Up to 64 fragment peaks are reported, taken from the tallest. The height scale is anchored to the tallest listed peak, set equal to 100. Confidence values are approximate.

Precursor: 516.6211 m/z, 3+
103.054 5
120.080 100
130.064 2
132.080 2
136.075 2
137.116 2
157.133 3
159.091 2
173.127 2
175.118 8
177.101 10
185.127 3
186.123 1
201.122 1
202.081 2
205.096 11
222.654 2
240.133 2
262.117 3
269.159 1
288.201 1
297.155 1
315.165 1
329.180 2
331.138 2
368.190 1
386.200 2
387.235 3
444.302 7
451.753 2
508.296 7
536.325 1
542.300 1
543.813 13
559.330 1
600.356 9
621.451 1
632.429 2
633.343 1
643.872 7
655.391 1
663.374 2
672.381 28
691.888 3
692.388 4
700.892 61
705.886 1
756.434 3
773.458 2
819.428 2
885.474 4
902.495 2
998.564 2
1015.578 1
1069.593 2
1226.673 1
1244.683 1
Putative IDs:
  FGGSLALETLDLRR, 0.99
Mods: none
Elemental formula: C68H114N20O21
Theoretical neutral mass: 1546.8467 Da
Error: -3.4 ppm
Protein: Transforming growth factor beta activator LRRC33 (NRROS, Q86YC3)
Residues: 554-567
Precursor neutral mass: 1546.841 Da
Residues the ladder does not order: T9-L10, L12-R13
Annotated peaks: 120.080 [imm(F)] | 157.133 [internal LA-CO] | 173.127 [internal SL-CO] | 175.118 [y1] | 177.101 [a2] | 185.127 [internal LA] | 201.122 [internal SL] | 202.081 [internal GGS] | 205.096 [b2] | 222.654 [y3++] | 262.117 [b3] | 315.165 [internal GGSL] | 329.180 [internal GSLA] | 331.138 [b4-H2O] | 387.235 [y6++] | 444.302 [y3] | 451.753 [y7++] | 508.296 [y8++] | 542.300 [y4-NH3] | 543.813 [y9++] | 559.330 [y4] | 600.356 [y10++] | 643.872 [y11++] | 655.391 [y5-NH3] | 663.374 [y12-H2O++] | 672.381 [y12++] | 691.888 [y13-H2O++] | 692.388 [y13-H2O++ iso1] | 700.892 [y13++] | 756.434 [y6-NH3] | 773.458 [y6] | 885.474 [y7-NH3] | 902.495 [y7] | 998.564 [y8-NH3] | 1015.578 [y8] | 1069.593 [y9-NH3]

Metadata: The analysed material came from Homo sapiens. The sample: extract: whole proteome; method: triplex SILAC (light/medium/heavy), basic reversed-phase fractionation, Q Exactive; silac mix: light lenalidomide 1 uM, medium lenalidomide 10 uM, heavy DMSO; fraction: 18. Proteins were cut into peptides with trypsin. Ions fragmented via HCD.